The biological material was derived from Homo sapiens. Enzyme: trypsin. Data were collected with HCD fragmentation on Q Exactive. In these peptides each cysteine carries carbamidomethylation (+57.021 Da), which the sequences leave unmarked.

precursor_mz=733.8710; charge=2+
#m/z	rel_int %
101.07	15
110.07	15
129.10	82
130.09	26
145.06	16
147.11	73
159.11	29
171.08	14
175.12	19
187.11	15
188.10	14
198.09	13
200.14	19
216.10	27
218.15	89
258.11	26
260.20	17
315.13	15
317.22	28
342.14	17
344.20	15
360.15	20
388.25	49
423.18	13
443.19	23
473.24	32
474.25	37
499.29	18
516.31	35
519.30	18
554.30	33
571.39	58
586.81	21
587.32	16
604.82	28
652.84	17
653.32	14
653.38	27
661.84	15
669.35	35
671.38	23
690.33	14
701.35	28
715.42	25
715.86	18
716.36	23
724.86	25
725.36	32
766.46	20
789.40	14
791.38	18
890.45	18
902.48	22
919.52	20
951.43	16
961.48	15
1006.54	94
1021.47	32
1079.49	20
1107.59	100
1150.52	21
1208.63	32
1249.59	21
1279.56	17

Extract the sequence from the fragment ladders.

The uncharged mass of the precursor at m/z 733.8710 (2+) is 1465.727 Da.

The y-ion series, read from the C-terminus, with a start of 19.018 (water plus a proton):
y1 147.11: +128.09 = K
y2 218.15: +71.04 = A
y3 317.22: +99.07 = V
y4 388.25: +71.03 = A
y5 516.31: +128.06 = Q
y7 766.46: +250.15 = maybe H + L/I; order not shown
y8 919.52: +153.06 = H(+15.99)
y9 1006.54: +87.02 = S
y10 1107.59: +101.05 = T
y11 1208.63: +101.04 = T
What remains between the final y ion and the whole peptide (MH+)? 258.10 = a mass that would fit E + E

b series, read from the N-terminus, beginning at a proton (1.007):
b2 145.06: +144.05 = maybe G + S; order not shown
b4 360.15: +215.09 = maybe N + T, or Q + S; order not shown
b(n) 951.43: +591.28 = residues left unassigned
b(n) 1079.49: +128.06 = Q
b(n) 1150.52: +71.03 = A
b(n) 1249.59: +99.07 = V
Whole peptide (MH+, less water) minus the last b ion: 199.13 = maybe A + K; order not shown

Between the cleavages of b 145.06 and y 1208.63, by the precursor mass: 114.05 = N

Together the steps give [144.05 Da]NTTSH[Oxidation][250.15 Da]QAVAK, with each open stretch written as its mass.

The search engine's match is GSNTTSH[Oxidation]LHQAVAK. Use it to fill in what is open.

144.05: GS, 144.053 by calculation
250.15: LH, 250.143 by calculation
Peptide mass: 1465.727 Da (calculated).

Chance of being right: 90%
Interpreted peaks: 147.11 (y1); 218.15 (y2); 317.22 (y3); 388.25 (y4); 516.31 (y5); 766.46 (y7); 919.52 (y8); 1006.54 (y9); 1107.59 (y10); 554.30 (y10++); 1208.63 (y11); 604.82 (y11++); 661.84 (y12++); 145.06 (b2); 360.15 (b4); 951.43 (b9); 1079.49 (b10); 1150.52 (b11); 1249.59 (b12); 129.10 (y1-H2O); 130.09 (y1-NH3); 200.14 (y2-H2O); 499.29 (y5-NH3); 902.48 (y8-NH3); 652.84 (y12-H2O++); 653.32 (y12-NH3++); 342.14 (b4-H2O); 443.19 (b5-H2O); 724.86 (parent-H2O++); 725.36 (parent-NH3++); 188.10 (NT-CO internal); 198.09 (NT-H2O internal); 216.10 (NT internal); 101.07 (imm(Q)); 110.07 (imm(H))